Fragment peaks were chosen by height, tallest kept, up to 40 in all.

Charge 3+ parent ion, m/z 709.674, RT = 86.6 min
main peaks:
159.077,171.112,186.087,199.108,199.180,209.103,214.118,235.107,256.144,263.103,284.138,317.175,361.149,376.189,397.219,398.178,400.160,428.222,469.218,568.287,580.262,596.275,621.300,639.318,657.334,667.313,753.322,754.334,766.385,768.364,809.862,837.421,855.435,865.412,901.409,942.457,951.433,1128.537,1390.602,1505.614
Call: SAYGFLDFVNASPTPYHAVA
Est. probability: 90%
Elemental formula: C100H139N23O29 | Explained intensity: 56% | Bonds covered: 7 of 19 | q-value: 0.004 | Species: Sordaria macrospora | Observed mass: 2126.000 Da | Peptide ends: one end was not made by the enzyme | Order taken from the database: S1-A2, Y3-L6, V9-S12, P13-T14, P15-Y16, H17-A20
Ions assigned:
397.219  y4
657.334  y6
855.435  y8
428.222  y8++
159.077  b2
639.318  b6
754.334  b7
901.409  b8
171.112  y2-H2O
837.421  y8-H2O
361.149  b4-H2O
621.300  b6-H2O
186.087  internal NA
199.108  internal PT
209.103  internal HA
214.118  internal VN
235.107  internal AY
263.103  internal DF
376.189  internal FLD
469.218  internal PYHA
568.287  internal PYHAV

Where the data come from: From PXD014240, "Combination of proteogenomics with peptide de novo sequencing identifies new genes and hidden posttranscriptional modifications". Biological source: Sordaria macrospora. Sample conditions: strain: R19027 (wild type); genotype: wild type; genome: PRJNA391581; material: mycelium; time: 7 days; medium: BMM liquid medium; method: trypsin digestion, pH 8. Digestion of the proteins employed trypsin.